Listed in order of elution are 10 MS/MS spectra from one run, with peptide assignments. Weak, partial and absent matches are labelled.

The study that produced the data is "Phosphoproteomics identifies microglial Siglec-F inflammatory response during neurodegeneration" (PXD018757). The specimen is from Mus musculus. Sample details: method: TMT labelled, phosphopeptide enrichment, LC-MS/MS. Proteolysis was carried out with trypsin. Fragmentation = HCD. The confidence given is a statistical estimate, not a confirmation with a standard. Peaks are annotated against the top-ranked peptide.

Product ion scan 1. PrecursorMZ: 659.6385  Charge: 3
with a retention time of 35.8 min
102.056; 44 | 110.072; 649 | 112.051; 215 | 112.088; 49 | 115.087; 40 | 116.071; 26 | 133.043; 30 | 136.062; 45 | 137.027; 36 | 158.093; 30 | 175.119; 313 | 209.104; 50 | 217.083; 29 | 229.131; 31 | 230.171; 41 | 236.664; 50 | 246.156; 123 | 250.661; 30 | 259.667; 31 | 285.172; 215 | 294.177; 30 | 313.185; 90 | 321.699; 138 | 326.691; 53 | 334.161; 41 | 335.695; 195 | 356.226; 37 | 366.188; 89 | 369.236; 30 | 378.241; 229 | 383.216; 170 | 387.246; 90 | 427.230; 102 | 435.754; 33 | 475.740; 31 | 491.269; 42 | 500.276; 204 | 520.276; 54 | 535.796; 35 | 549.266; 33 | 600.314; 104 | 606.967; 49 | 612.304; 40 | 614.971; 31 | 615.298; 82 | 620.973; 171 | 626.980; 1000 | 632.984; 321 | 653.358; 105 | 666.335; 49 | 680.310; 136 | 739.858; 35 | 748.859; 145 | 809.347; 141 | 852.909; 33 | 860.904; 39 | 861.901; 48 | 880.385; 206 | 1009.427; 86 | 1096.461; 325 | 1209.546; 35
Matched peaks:
175.12: y1 +R
246.16: y2 +A
383.22: y3 +H
520.28: y4 +H
680.31: y5 +C(+57.02)
809.35: y6 +E
880.39: y7 +A
1009.43: y8 +E
1096.46: y9 +S
1209.55: y10 +I
250.66: b3²⁺ +(+229.16)-GRG
334.16: b4²⁺ +S(+79.97)
549.27: b8²⁺
158.09: y1-NH3
229.13: y2-NH3
366.19: y3-NH3
285.17: b4-H3PO4²⁺
335.70: b5-H3PO4²⁺
435.75: b7-H3PO4²⁺
475.74: b7-H2O²⁺
500.28: b8-H3PO4²⁺
535.80: b9-H3PO4²⁺
600.31: b10-H3PO4²⁺
748.86: b12-H3PO4²⁺
852.91: b14-H3PO4²⁺
626.98: precursor-H3PO4³⁺
209.10: HA internal
217.08: SE internal
102.06: imm(E)
110.07: imm(H)
112.09: imm(R-NH3)
133.04: imm(C(cam))
230.17: intact tag
Candidates, best first:
  (+229.16)-GRGS(+79.97)TISEAEC(+57.02)HHAR | strong, 90%
  (+229.16)-GRGST(+79.97)ISEAEC(+57.02)HHAR | very weak, 5%
Modified residues: a TMT 6/10/11-plex tag on the N-terminus, phosphorylation on S4 and carbamidomethylation on C11; From protein: PHD finger protein 24 (Phf24, Q80TL4); Protein's organism: Mus musculus; Precursor neutral mass: 1975.894 Da

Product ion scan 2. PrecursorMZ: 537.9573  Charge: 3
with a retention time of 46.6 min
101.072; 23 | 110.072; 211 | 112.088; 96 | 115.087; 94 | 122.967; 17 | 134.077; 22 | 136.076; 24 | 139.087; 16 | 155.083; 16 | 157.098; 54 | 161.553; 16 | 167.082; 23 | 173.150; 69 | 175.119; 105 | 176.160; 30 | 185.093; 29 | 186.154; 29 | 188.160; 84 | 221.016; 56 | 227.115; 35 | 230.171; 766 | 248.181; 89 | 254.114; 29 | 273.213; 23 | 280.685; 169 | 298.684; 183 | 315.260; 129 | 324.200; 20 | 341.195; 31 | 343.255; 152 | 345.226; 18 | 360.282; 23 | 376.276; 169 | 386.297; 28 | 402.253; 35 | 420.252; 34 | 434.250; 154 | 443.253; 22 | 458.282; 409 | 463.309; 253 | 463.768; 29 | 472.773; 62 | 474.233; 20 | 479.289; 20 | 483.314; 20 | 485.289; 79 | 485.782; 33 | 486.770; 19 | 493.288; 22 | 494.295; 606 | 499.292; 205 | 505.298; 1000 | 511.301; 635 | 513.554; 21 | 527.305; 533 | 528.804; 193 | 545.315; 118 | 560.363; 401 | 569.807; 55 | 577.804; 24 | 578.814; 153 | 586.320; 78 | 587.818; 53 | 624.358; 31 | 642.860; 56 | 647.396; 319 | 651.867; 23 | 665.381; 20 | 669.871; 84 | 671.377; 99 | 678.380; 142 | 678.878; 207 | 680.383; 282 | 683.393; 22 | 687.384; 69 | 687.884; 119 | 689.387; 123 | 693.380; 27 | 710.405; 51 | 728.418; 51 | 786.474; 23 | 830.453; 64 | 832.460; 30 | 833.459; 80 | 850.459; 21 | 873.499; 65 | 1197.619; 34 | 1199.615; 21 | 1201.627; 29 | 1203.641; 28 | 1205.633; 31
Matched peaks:
376.28: y1 +K(+229.16)
463.31: y2 +S
560.36: y3 +P
280.69: y3²⁺
647.40: y4 +S
324.20: y4²⁺
402.25: y5²⁺ +R
494.30: y7²⁺ +PS
343.26: b1 +(+229.16)-L
458.28: b2 +D
786.47: y5-NH3
873.50: y6-NH3
485.29: y7-H2O²⁺
485.78: y7-NH3²⁺
528.80: y8-H3PO4²⁺
586.32: y9-H3PO4²⁺
527.31: b3-H3PO4
624.36: b4-H3PO4
434.25: b6-H3PO4²⁺
474.23: b6-H2O²⁺
569.81: b9-H3PO4²⁺
315.26: a1
505.30: precursor-H3PO4³⁺
157.10: PS-CO internal
167.08: PS-H2O internal
185.09: PS internal
341.20: PSR internal
112.09: imm(R-NH3)
230.17: intact tag
Candidates, best first:
  (+229.16)-LDS(+79.97)PSRSPSK(+229.16) | strong, 90%
  (+229.16)-LDSPS(+79.97)RSPSK(+229.16) | very weak, 5%
Modified residues: a TMT 6/10/11-plex tag on the N-terminus, phosphorylation on S3 and a TMT 6/10/11-plex tag on K10; From protein: Phospholipid transfer protein C2CD2L (C2cd2l, Q80X80); Protein's organism: Mus musculus; Precursor neutral mass: 1610.850 Da

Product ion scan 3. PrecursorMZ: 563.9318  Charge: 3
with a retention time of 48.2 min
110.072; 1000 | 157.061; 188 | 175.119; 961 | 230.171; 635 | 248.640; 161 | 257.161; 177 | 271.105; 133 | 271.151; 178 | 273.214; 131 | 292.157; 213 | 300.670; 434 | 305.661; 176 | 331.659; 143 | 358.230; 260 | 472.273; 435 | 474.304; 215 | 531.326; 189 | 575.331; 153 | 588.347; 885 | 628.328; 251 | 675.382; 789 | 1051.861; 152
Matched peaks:
175.12: y1 +R
474.30: y4 +SIV
531.33: y5 +G
588.35: y6 +G
675.38: y7 +S
358.23: b1 +(+229.16)-Q
472.27: b2 +N
257.16: y2-NH3
628.33: b4-H3PO4
230.17: intact tag
Candidates, best first:
  (+229.16)-QNS(+79.97)SSSDSGGSIVR | weak, 45%
  (+229.16)-QNSS(+79.97)SSDSGGSIVR | very weak, 25%
  (+229.16)-QNSSSS(+79.97)DSGGSIVR | very weak, 15%
  (+229.16)-QNSSS(+79.97)SDSGGSIVR | very weak, 10%
From protein: Epidermal growth factor receptor kinase substrate 8 (Eps8, Q08509); Protein's organism: Mus musculus; Precursor neutral mass: 1688.774 Da

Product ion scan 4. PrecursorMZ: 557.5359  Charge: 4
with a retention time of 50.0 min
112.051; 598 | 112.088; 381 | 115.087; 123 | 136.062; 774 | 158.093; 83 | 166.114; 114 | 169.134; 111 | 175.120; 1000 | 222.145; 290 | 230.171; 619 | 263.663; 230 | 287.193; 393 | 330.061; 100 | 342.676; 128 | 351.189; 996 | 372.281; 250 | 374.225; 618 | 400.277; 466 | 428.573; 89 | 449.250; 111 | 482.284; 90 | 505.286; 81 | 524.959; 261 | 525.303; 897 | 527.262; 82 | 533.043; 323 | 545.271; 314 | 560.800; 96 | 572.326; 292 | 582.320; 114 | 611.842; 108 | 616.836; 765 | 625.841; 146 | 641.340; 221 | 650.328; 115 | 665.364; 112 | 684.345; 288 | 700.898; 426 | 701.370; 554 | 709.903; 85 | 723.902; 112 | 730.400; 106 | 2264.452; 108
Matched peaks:
175.12: y1 +R
166.11: y2²⁺ +R
701.37: y6
351.19: y6²⁺
449.25: y8²⁺ +PV
287.19: b1 +(+229.16)-G
374.23: b2 +S
572.33: b4 +PT
505.29: b8²⁺
582.32: b10²⁺ +PG
158.09: y1-NH3
684.35: y6-NH3
342.68: y6-NH3²⁺
560.80: y11-H3PO4²⁺
616.84: b11-H3PO4²⁺
665.36: b12-H3PO4²⁺
533.04: precursor-H3PO4⁴⁺
527.26: PGSER internal
112.09: imm(R-NH3)
230.17: intact tag
Candidates, best first:
  (+229.16)-GSPTPSPRPGS(+79.97)PVPGSERR | strong, 95%
Modified residues: a TMT 6/10/11-plex tag on the N-terminus and phosphorylation on S11; From protein: GAS2-like protein 1 (Gas2l1, Q8JZP9); Protein's organism: Mus musculus; Precursor neutral mass: 2226.114 Da

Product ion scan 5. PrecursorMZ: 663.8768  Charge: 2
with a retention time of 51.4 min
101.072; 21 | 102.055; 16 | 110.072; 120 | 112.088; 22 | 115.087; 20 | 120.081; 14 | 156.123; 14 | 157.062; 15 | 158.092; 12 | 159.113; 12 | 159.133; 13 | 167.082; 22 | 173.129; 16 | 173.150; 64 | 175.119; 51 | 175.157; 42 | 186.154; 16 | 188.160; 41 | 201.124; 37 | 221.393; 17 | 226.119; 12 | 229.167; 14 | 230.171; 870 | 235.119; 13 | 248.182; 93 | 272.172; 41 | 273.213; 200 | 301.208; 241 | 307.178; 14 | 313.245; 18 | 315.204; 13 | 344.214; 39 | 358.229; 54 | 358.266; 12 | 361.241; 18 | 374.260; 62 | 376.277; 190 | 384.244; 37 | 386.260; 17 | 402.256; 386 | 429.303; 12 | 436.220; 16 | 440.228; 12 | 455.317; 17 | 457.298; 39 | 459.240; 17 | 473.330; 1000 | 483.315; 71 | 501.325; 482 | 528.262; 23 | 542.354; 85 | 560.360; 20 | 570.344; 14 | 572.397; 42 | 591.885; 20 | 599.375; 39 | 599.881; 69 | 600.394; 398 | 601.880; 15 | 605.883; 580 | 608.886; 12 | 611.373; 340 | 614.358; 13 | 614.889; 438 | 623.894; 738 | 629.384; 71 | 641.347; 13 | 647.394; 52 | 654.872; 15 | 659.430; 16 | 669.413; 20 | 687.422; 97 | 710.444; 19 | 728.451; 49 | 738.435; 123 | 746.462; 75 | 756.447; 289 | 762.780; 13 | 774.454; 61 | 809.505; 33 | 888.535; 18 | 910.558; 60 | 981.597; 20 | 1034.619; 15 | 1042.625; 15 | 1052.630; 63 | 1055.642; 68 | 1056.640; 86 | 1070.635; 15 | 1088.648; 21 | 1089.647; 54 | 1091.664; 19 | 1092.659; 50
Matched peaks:
376.28: y1 +K(+229.16)
473.33: y2 +P
301.21: b1 +(+229.16)-A
402.26: b2 +T
501.33: b3 +V
600.39: b4 +V
687.42: b5 +S
358.27: y1-H2O
455.32: y2-H2O
542.35: y3-H3PO4
629.38: y4-H3PO4
728.45: y5-H3PO4
384.24: b2-H2O
483.32: b3-H2O
669.41: b5-H2O
756.45: b6-H3PO4
273.21: a1
374.26: a2
572.40: a4
659.43: a5
614.89: precursor-H3PO4²⁺
654.87: precursor-H2O²⁺
173.13: TV-CO internal
201.12: TV internal
230.17: intact tag
Candidates, best first:
  (+229.16)-ATVVSS(+79.97)PK(+229.16) | strong, 95%
Modified residues: a TMT 6/10/11-plex tag on the N-terminus, phosphorylation on S6 and a TMT 6/10/11-plex tag on K8; Precursor neutral mass: 1325.739 Da

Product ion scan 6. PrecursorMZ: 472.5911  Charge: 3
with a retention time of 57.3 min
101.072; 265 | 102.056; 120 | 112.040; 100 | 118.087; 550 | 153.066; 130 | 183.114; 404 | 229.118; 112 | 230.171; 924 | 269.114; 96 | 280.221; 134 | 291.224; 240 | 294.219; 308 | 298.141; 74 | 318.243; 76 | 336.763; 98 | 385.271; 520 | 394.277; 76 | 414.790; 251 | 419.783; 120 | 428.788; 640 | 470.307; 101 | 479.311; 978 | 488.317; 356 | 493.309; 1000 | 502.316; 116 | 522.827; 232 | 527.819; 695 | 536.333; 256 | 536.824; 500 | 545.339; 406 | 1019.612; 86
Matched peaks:
118.09: y1 +V
294.22: b1²⁺ +(+229.16)-K(+229.16)
229.12: y2-NH3
385.27: b3-H3PO4²⁺
428.79: b4-H3PO4²⁺
493.31: b5-H3PO4²⁺
536.82: b6-H3PO4²⁺
101.07: imm(Q)
102.06: imm(E)
230.17: intact tag
Candidates, best first:
  (+229.16)-K(+229.16)LS(+79.97)SESQV | moderate, 80%
  (+229.16)-K(+229.16)LSS(+79.97)ESQV | very weak, 20%
From protein: Low-density lipoprotein receptor-related protein 4 (Lrp4, Q8VI56); Protein's organism: Mus musculus; Precursor neutral mass: 1414.751 Da

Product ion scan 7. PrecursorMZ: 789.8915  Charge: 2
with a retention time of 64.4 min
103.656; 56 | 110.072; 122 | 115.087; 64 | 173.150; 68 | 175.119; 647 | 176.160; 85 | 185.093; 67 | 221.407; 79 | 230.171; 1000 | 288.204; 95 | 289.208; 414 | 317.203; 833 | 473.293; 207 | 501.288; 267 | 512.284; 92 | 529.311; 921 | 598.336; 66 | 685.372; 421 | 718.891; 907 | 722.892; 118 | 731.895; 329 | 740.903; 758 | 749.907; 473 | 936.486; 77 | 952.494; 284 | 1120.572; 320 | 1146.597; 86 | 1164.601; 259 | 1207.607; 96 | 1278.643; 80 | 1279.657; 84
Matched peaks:
175.12: y1 +R
288.20: y2 +L
529.31: y5 +PGS
317.20: b1 +(+229.16)-S
501.29: b3 +PS
598.34: b4 +P
685.37: b5 +S
512.28: y5-NH3
1164.60: y12-H3PO4
952.49: b8-H3PO4
289.21: a1
473.29: a3
740.90: precursor-H3PO4²⁺
185.09: PS internal
230.17: intact tag
Candidates, best first:
  (+229.16)-SPSPSPTS(+79.97)PGSLR | strong, 85%
  (+229.16)-SPSPSPT(+79.97)SPGSLR | very weak, 10%
Modified residues: a TMT 6/10/11-plex tag on the N-terminus and phosphorylation on S8; From protein: Serine/threonine-protein kinase DCLK1 (Dclk1, Q9JLM8); Protein's organism: Mus musculus; Precursor neutral mass: 1577.768 Da

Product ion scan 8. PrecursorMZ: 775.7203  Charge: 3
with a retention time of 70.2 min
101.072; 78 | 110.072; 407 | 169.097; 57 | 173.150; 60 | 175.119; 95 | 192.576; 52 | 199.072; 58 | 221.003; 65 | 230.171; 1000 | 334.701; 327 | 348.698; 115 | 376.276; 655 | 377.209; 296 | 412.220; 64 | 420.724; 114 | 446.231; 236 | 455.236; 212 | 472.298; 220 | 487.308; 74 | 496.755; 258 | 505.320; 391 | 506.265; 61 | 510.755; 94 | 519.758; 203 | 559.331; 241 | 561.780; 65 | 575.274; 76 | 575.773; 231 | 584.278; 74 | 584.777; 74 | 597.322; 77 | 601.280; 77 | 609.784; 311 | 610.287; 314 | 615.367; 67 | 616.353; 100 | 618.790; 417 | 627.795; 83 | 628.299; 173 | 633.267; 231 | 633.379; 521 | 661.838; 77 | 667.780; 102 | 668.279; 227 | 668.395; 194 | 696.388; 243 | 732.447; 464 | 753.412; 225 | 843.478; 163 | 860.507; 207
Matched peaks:
376.28: y1 +K(+229.16)
505.32: y2 +E
633.38: y3 +Q
732.45: y4 +V
860.51: y5 +Q
472.30: b2 +(+229.16)-LE
559.33: b3 +S
696.39: b4 +H
348.70: b4²⁺
753.41: b5 +G
377.21: b5²⁺
420.72: b6²⁺ +S
633.27: b9²⁺ +S(+79.97)EE
487.31: y2-H2O
615.37: y3-H2O
616.35: y3-NH3
843.48: y5-NH3
455.24: b7-H3PO4²⁺
519.76: b8-H3PO4²⁺
584.28: b9-H3PO4²⁺
627.80: b10-H3PO4²⁺
667.78: b10-H2O²⁺
668.40: a4
101.07: imm(Q)
110.07: imm(H)
230.17: intact tag
584.78: b9-H3PO4²⁺ 13C
Candidates, best first:
  (+229.16)-LESHGSS(+79.97)EESLQVQEK(+229.16) | strong, 90%
  (+229.16)-LESHGS(+79.97)SEESLQVQEK(+229.16) | very weak, 10%
Modified residues: a TMT 6/10/11-plex tag on the N-terminus, phosphorylation on S7 and a TMT 6/10/11-plex tag on K16; From protein: Versican core protein (Vcan, Q62059); Protein's organism: Mus musculus; Precursor neutral mass: 2324.139 Da

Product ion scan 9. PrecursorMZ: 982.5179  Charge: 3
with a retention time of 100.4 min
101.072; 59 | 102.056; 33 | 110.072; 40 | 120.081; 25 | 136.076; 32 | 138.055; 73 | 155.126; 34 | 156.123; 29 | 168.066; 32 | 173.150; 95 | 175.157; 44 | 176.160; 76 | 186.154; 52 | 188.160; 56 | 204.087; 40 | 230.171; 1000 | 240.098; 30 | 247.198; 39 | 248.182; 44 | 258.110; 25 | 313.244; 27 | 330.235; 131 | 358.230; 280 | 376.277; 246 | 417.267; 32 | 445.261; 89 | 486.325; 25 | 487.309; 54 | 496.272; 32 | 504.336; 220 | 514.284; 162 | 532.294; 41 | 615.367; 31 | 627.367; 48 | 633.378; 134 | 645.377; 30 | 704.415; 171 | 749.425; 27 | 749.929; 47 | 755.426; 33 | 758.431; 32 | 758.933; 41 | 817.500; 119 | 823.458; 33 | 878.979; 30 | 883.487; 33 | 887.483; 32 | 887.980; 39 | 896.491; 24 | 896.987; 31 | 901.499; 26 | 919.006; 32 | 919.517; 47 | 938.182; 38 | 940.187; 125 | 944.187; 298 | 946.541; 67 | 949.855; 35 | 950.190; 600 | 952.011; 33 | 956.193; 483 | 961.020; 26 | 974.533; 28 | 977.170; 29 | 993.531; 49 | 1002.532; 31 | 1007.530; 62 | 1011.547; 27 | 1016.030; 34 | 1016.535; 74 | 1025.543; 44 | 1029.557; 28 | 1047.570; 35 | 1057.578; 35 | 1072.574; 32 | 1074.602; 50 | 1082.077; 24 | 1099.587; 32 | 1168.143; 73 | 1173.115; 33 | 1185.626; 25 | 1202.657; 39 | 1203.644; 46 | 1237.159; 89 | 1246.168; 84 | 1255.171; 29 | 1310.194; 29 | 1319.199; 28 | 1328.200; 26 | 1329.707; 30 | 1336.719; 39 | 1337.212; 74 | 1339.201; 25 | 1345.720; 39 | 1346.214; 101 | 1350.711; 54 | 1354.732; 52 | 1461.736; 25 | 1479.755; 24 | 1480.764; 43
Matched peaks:
376.28: y1 +K(+229.16)
504.34: y2 +Q
633.38: y3 +E
704.42: y4 +A
817.50: y5 +L
946.54: y6 +E
1074.60: y7 +Q
1203.64: y8 +E
1350.71: y9 +F
1479.76: y10 +E
919.01: y11²⁺ +K(+229.16)
358.23: b1 +(+229.16)-Q
445.26: b2 +S
486.33: y2-H2O
487.31: y2-NH3
615.37: y3-H2O
1057.58: y7-NH3
1185.63: y8-H2O
1461.74: y10-H2O
974.53: y12-NH3²⁺
514.28: b3-H3PO4
627.37: b4-H3PO4
755.43: b5-H3PO4
883.49: b6-H3PO4
1011.55: b7-H3PO4
749.43: b9-H3PO4²⁺
887.48: b11-H3PO4²⁺
1016.03: b13-H3PO4²⁺
1072.57: b14-H3PO4²⁺
330.24: a1
417.27: a2
949.86: precursor-H3PO4³⁺
101.07: imm(Q)
102.06: imm(E)
120.08: imm(F)
230.17: intact tag
749.93: b9-H3PO4²⁺ 13C
887.98: b11-H3PO4²⁺ 13C
1016.54: b13-H3PO4²⁺ 13C
1480.76: y10 13C
Candidates, best first:
  (+229.16)-QSS(+79.97)LQQQK(+229.16)EFEQELAEQK(+229.16) | very strong, 98%
Modified residues: a TMT 6/10/11-plex tag on the N-terminus, phosphorylation on S3, a TMT 6/10/11-plex tag on K8 and a TMT 6/10/11-plex tag on K18; From protein: Nesprin-1 (Syne1, Q6ZWR6); Protein's organism: Mus musculus; Precursor neutral mass: 2944.532 Da

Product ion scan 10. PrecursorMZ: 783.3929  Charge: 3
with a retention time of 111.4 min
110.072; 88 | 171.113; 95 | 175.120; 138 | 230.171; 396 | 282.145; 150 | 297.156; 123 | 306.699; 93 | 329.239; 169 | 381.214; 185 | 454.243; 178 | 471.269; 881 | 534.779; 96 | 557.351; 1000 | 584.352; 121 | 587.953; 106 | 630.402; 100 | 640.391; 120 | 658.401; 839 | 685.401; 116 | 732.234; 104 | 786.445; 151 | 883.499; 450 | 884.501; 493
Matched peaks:
175.12: y1 +R
471.27: y4 +PAQ
584.35: y5 +L
685.40: y6 +T
786.45: y7 +T
883.50: y8 +P
329.24: b1 +(+229.16)-V
557.35: b3 +LD
658.40: b4 +T
454.24: y4-NH3
640.39: b4-H2O
630.40: a4
297.16: PAQ internal
230.17: intact tag
884.50: y8 13C
Candidates, best first:
  (+229.16)-VLDTPLS(+79.97)EGDEPTTLPAQR | strong, 95%
Modified residues: a TMT 6/10/11-plex tag on the N-terminus and phosphorylation on S7; From protein: Spectrin beta chain (Sptb, Q3UGX2); Protein's organism: Mus musculus; Precursor neutral mass: 2347.157 Da